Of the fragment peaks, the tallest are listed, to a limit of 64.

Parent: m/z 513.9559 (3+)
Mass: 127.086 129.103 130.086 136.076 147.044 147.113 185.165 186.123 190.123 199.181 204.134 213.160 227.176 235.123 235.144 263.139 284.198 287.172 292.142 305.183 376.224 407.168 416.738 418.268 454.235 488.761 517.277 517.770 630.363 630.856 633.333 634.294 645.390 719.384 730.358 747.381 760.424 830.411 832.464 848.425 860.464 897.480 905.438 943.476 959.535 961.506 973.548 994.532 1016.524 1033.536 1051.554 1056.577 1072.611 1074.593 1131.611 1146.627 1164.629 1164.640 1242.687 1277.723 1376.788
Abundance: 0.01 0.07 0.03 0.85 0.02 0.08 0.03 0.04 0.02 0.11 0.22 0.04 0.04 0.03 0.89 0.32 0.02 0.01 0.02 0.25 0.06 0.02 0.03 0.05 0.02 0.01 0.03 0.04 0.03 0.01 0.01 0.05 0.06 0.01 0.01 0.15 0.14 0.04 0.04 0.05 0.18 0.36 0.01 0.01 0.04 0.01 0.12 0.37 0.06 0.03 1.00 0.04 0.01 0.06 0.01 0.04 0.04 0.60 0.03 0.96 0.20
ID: YVLLGPHDNLLTGK - secure
Calculated monoisotopic mass: 1538.8457 Da; Mass error: +0.1 ppm; Matched intensity: 86%; Cleavages seen: 12 of 13; Precursor neutral mass: 1538.846 Da; Stretches of unproven order: N9-L10
What each peak is: 129.10 y1-H2O+; 130.09 y1-NH3+; 136.08 Imm-Y; 147.11 y1+; 185.17 int(VL-CO); 186.12 y2-H2O+; 199.18 int(LL-CO); 204.13 y2+; 213.16 int(VL); 227.18 int(LL); 235.14 a2+; 263.14 b2+; 284.20 int(LLG); 287.17 y3-H2O+; 292.14 int(GPH); 305.18 y3+; 376.22 b3+; 407.17 int(GPHD); 418.27 y4+; 488.76 y9-H2O++; 517.28 y10-H2O++; 517.77 y10-NH3++; 630.36 y12-H2O++; 630.86 y12-NH3++; 645.39 y6+; 760.42 y7+; 897.48 y8+; 994.53 y9+; 1033.54 y10-H2O+; 1051.55 y10+; 1146.63 y11-H2O+; 1164.64 y11+; 1277.72 y12+; 1376.79 y13+

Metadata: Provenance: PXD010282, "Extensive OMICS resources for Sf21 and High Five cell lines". Species in the dataset: Spodoptera frugiperda and Trichoplusia ni. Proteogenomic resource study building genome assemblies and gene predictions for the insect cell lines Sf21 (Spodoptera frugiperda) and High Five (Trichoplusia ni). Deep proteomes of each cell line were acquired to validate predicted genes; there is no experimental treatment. Sample conditions: strain: High Five; material: cells; extract: tryptic peptides, high pH reversed-phase prefractionated; method: MaxQuant Andromeda peak list, HCD FTMS. The protease used was trypsin. Processing: isotope clusters collapsed and converted to charge 1; other peaks left as measured.